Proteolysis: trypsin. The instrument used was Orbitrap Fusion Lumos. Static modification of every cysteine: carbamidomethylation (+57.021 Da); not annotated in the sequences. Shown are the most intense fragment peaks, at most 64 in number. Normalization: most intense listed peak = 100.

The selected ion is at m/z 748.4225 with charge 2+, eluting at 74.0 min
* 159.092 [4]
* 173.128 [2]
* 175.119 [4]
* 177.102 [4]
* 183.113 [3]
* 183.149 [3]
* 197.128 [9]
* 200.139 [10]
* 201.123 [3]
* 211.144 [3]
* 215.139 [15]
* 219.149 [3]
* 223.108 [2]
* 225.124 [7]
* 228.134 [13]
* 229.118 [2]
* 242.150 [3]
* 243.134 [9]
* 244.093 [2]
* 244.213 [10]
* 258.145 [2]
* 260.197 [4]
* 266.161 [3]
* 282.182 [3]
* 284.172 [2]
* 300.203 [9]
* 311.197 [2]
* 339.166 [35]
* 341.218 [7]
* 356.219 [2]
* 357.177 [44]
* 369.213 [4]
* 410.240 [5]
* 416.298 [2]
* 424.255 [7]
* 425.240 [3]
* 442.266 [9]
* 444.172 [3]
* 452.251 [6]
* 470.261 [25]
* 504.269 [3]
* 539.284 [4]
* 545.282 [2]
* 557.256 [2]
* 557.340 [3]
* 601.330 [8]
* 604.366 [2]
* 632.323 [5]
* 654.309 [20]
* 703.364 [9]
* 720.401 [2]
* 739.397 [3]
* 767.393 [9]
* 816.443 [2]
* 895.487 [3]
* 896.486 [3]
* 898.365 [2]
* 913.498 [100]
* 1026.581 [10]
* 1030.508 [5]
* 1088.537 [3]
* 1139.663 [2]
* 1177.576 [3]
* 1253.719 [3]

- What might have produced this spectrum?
  EINLIPLAQEDIK (secure)

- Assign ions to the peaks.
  {"183.149": "internal IP-28", "200.139": "internal IN-28", "201.123": "internal DI-28", "211.144": "internal IP", "215.139": "a2", "225.124": "b2-18", "228.134": "internal IN", "229.118": "internal DI", "243.134": "b2", "260.197": "y2", "282.182": "internal PLA", "339.166": "b3-18", "341.218": "internal INL", "357.177": "b3", "410.240": "internal PLAQ", "442.266": "a4", "444.172": "internal AQED", "452.251": "b4-18", "470.261": "b4", "504.269": "y4", "539.284": "internal PLAQE", "632.323": "y5", "654.309": "internal PLAQED", "703.364": "y6", "816.443": "y7", "895.487": "y8-18", "896.486": "y8-18 13C", "913.498": "y8", "1026.581": "y9", "1139.663": "y10", "1253.719": "y11"}

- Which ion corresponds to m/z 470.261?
  Assignment for m/z 470.261: b4, i.e. the first 4 residues (EINL), charge 1+.

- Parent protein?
  Nuclear pore protein, putative (EHI_183510, C4M730), residues 1022 to 1034.

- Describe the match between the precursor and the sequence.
  That is an error of +0.7 ppm, since the calculated m/z is 748.4220.

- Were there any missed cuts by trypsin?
  The peptide contains none.